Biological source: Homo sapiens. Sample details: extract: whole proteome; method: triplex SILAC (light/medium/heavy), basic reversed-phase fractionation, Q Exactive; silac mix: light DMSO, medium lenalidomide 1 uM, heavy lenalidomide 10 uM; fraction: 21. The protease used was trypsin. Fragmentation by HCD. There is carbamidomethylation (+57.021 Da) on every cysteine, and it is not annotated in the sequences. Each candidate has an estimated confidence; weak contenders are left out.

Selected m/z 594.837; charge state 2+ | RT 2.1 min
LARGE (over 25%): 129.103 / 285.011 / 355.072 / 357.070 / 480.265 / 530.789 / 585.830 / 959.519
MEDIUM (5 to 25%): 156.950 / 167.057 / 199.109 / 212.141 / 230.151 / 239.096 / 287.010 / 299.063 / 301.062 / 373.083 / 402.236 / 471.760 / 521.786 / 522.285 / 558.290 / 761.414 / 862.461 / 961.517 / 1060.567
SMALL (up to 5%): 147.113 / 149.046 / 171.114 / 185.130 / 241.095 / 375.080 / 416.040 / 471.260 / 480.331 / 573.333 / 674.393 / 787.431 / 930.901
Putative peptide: KTPTSSGKPSAK [0.99]
Modifications: none
Intensity explained: 60%
Protein: DNA topoisomerase 2-beta (TOP2B, Q02880)
Protein positions: 1316-1327
Precursor neutral mass: 1187.659 Da
Matched peaks: 129.103 [y1-H2O], 480.265 [y10++], 959.519 [y10], 530.789 [y11++], 585.830 [precursor-H2O++], 230.151 [b2], 761.414 [y8], 1060.567 [y11], 558.290 [int PTSSGK], 402.236 [y4], 212.141 [b2-H2O], 862.461 [y9], 522.285 [b11++ M+1], 199.109 [int TP], 521.786 [b11++], 471.260 [y10-H2O++], 787.431 [b8], 171.114 [int TP-CO], 147.113 [y1], 674.393 [y7]